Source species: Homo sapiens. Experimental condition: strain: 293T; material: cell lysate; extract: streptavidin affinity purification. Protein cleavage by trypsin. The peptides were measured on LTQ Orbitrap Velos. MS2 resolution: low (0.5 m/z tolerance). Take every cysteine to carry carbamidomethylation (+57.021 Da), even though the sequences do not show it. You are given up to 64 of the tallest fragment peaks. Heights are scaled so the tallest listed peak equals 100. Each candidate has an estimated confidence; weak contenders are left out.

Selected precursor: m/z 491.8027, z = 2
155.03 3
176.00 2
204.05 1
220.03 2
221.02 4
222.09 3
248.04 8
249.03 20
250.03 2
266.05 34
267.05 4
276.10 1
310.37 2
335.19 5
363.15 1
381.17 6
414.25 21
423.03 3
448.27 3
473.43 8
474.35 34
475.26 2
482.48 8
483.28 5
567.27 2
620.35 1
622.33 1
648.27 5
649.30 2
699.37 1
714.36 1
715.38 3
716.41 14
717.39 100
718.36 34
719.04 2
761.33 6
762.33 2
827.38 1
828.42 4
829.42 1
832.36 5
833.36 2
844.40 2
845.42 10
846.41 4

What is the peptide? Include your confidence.
1. HQPTAIIAK(+4.03)	99%

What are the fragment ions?
y2+ = 222.09 | b2-H2O+ = 248.04 | b2-NH3+ = 249.03 | b2+ = 266.05 | b7++ = 381.17 | y8-H2O++ = 414.25 | y4+ = 448.27 | b6+ = 648.27 | b6+ M+1 = 649.30 | y7+ = 717.39 | y7+ M+1 = 718.36 | b7+ = 761.33 | b7+ M+1 = 762.33 | y8-NH3+ = 828.42 | y8-NH3+ M+1 = 829.42 | b8+ = 832.36 | b8+ M+1 = 833.36 | y8+ = 845.42 | y8+ M+1 = 846.41

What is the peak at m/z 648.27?
At m/z 648.27 the ion is b6+, which denotes the first 6 residues (HQPTAI), charge 1+.